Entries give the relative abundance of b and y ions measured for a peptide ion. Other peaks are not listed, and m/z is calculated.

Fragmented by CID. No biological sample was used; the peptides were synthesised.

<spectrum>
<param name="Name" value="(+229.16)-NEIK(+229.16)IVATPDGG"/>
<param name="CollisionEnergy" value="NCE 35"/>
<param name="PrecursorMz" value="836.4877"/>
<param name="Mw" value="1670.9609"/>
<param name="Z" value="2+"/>
<mz>344.213 345.140 446.188 473.256 578.379 586.340 600.363 613.897 664.885 712.948 770.461 798.972 943.598 1056.682 1086.636 1155.750 1199.720 1226.787 1327.835 1328.762</mz>
<intensity>20 90 40 60 360 20 20 320 820 10 1000 70 50 60 30 90 30 80 130 60</intensity>
<ion>"b1+" "y4+" "y5+" "b2+" "b6++" "b3+" "y10++" "b7++" "y11++" "b9++" "b10++" "b11++" "b4+" "b5+" "y9+" "b6+" "y10+" "b7+" "b8+" "y11+"</ion>
</spectrum>

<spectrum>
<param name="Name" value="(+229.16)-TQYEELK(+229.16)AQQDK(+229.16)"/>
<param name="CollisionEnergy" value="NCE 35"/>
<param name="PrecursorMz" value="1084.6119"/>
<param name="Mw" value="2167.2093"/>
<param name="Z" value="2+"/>
<mz>331.218 376.276 459.276 491.303 588.361 619.361 622.340 644.903 675.887 709.424 711.406 747.420 751.382 773.946 775.435 818.457 839.464 855.477 880.425 896.978 919.507 993.509 1175.715 1288.799 1350.767 1417.842 1421.804 1546.884 1549.863 1677.921 1709.947 1792.948 1838.006</mz>
<intensity>30 510 90 70 20 90 90 70 80 90 40 130 190 20 60 380 90 80 340 1000 90 200 210 210 380 140 180 80 120 90 80 690 40</intensity>
<ion>"b1+" "y1+" "b2+" "y2+" "y6++" "y3+" "b3+" "y7++" "b7++" "y8++" "b8++" "y4+" "b4+" "y9++" "b9++" "y5+" "b10++" "y10++" "b5+" "b11++" "y11++" "b6+" "y6+" "y7+" "b7+" "y8+" "b8+" "y9+" "b9+" "b10+" "y10+" "b11+" "y11+"</ion>
</spectrum>

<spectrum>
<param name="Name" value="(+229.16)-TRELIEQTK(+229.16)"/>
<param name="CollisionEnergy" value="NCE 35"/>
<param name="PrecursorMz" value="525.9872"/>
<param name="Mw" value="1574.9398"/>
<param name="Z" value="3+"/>
<mz>239.165 244.163 303.195 308.684 331.218 365.226 367.716 376.276 421.768 424.258 477.323 480.800 486.290 487.319 545.321 550.319 600.843 605.382 616.362 623.372 729.446 734.425 842.530 847.509 960.593 971.572 1089.635 1099.631</mz>
<intensity>26 53 26 237 39 158 53 671 355 39 776 79 1000 658 26 395 145 737 66 92 79 408 118 66 66 118 13 26</intensity>
<ion>"y2++" "b2++" "y3++" "b3++" "b1+" "b4++" "y4++" "y1+" "b5++" "y5++" "y2+" "y6++" "b6++" "b2+" "y7++" "b7++" "b8++" "y3+" "b3+" "y8++" "b4+" "y4+" "b5+" "y5+" "y6+" "b6+" "y7+" "b7+"</ion>
</spectrum>

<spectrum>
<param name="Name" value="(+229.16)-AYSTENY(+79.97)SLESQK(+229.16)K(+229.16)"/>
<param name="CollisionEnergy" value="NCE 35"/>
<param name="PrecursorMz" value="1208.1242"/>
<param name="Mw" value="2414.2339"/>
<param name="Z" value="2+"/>
<mz>376.276 464.271 551.303 652.350 733.534 760.910 781.393 817.931 861.592 895.436 932.977 948.624 976.493 1020.490 1058.024 1077.667 1138.466 1190.751 1225.498 1277.783 1338.582 1467.624 1520.813 1554.656 1634.855 1682.715 1763.898 1864.946 1951.978</mz>
<intensity>130 240 130 120 290 20 330 40 170 230 20 1000 180 180 180 290 210 760 50 340 110 480 130 80 270 70 10 70 100</intensity>
<ion>"y1+" "b2+" "b3+" "b4+" "y2+" "y8++" "b5+" "y9++" "y3+" "b6+" "y11++" "y4+" "y12++" "b13++" "y13++" "y5+" "b7+" "y6+" "b8+" "y7+" "b9+" "b10+" "y8+" "b11+" "y9+" "b12+" "y10+" "y11+" "y12+"</ion>
</spectrum>

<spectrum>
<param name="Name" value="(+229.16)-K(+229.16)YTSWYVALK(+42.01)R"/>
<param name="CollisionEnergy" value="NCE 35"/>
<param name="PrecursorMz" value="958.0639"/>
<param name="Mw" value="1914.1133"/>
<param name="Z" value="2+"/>
<mz>345.224 458.309 489.282 529.346 562.829 583.322 587.428 628.414 644.361 693.895 729.413 750.491 785.955 791.477 851.539 871.008 938.571 977.557 1064.589 1124.651 1165.636 1287.714 1328.700 1386.782 1457.819 1570.903 1741.009</mz>
<intensity>40 50 30 140 210 10 430 110 580 760 1000 210 250 220 130 250 110 130 250 160 340 340 670 340 310 220 230</intensity>
<ion>"y2+" "y3+" "y7++" "y4+" "b5++" "y9++" "b1+" "y5+" "b6++" "b7++" "b8++" "b2+" "b9++" "y6+" "b3+" "b10++" "b4+" "y7+" "y8+" "b5+" "y9+" "b6+" "y10+" "b7+" "b8+" "b9+" "b10+"</ion>
</spectrum>

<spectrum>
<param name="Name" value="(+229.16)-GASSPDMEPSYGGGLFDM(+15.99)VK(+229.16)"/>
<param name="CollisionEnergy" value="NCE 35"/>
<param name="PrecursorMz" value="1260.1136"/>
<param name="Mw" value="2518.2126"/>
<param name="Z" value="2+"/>
<mz>358.229 376.276 445.261 475.344 532.293 622.380 737.406 744.373 758.389 875.413 884.475 994.471 997.559 1004.456 1037.987 1054.580 1081.503 1101.508 1111.602 1168.623 1188.540 1331.687 1351.604 1408.625 1418.719 1465.647 1515.771 1522.668 1635.752 1644.814 1775.855 1782.821 1897.848 1987.934</mz>
<intensity>10 70 60 20 180 180 20 1000 20 180 50 40 20 980 20 30 30 20 40 140 50 40 110 50 40 60 570 30 60 50 250 60 300 70</intensity>
<ion>"b2+" "y1+" "b3+" "y2+" "b4+" "y3+" "y4+" "b6+" "y12++" "b7+" "y5+" "y16++" "y6+" "b8+" "y17++" "y7+" "y18++" "b9+" "y8+" "y9+" "b10+" "y10+" "b11+" "b12+" "y11+" "b13+" "y12+" "b14+" "b15+" "y13+" "y14+" "b16+" "b17+" "y16+"</ion>
</spectrum>

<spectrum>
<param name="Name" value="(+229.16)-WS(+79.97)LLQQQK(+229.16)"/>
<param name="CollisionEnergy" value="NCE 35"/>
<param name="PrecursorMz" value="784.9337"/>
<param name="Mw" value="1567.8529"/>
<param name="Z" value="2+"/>
<mz>376.276 380.729 416.250 504.334 583.248 632.393 696.332 760.451 809.416 873.536 937.475 986.620 1065.533 1153.618 1193.592</mz>
<intensity>460 10 250 200 140 440 80 560 310 530 260 1000 120 150 210</intensity>
<ion>"y1+" "y4++" "b1+" "y2+" "b2+" "y3+" "b3+" "y4+" "b4+" "y5+" "b5+" "y6+" "b6+" "y7+" "b7+"</ion>
</spectrum>

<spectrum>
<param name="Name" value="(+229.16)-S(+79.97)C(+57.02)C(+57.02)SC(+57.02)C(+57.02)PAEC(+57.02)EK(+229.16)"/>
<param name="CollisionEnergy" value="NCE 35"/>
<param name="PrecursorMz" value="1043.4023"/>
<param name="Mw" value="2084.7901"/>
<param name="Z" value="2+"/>
<mz>376.276 397.169 505.318 557.199 665.349 685.291 717.230 794.392 845.322 865.429 962.481 964.293 1122.512 1124.323 1221.376 1282.543 1292.413 1369.575 1421.456 1529.605 1581.486 1689.636 1710.529</mz>
<intensity>210 110 100 20 440 20 60 230 20 60 1000 200 320 240 20 170 110 170 190 100 30 190 70</intensity>
<ion>"y1+" "b1+" "y2+" "b2+" "y3+" "y9++" "b3+" "y4+" "y11++" "y5+" "y6+" "b5+" "y7+" "b6+" "b7+" "y8+" "b8+" "y9+" "b9+" "y10+" "b10+" "y11+" "b11+"</ion>
</spectrum>

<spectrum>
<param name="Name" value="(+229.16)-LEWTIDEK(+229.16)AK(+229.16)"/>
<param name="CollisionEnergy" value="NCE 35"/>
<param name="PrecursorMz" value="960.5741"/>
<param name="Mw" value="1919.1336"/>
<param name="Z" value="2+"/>
<mz>343.254 376.276 447.313 472.297 524.824 581.366 631.890 658.376 724.929 737.421 759.424 772.940 789.451 804.571 872.508 933.613 987.535 1048.640 1116.578 1161.724 1262.772 1448.851 1473.835 1544.872 1577.894</mz>
<intensity>120 110 90 340 20 20 40 170 220 100 210 130 120 320 170 1000 930 300 160 200 300 260 80 90 130</intensity>
<ion>"b1+" "y1+" "y2+" "b2+" "y5++" "y6++" "y7++" "b3+" "y8++" "b8++" "b4+" "b9++" "y9++" "y3+" "b5+" "y4+" "b6+" "y5+" "b7+" "y6+" "y7+" "y8+" "b8+" "b9+" "y9+"</ion>
</spectrum>

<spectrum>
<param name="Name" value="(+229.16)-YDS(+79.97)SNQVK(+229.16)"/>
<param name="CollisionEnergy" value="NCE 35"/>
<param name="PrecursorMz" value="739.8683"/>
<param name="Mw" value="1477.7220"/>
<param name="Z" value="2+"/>
<mz>359.226 376.276 393.234 402.742 475.344 486.242 508.260 543.755 603.403 675.259 717.446 762.291 804.478 876.334 971.476 1004.392 1086.503 1103.461</mz>
<intensity>60 850 170 40 270 60 1000 140 230 450 340 30 760 110 470 160 60 350</intensity>
<ion>"y4++" "y1+" "b1+" "y5++" "y2+" "y6++" "b2+" "y7++" "y3+" "b3+" "y4+" "b4+" "y5+" "b5+" "y6+" "b6+" "y7+" "b7+"</ion>
</spectrum>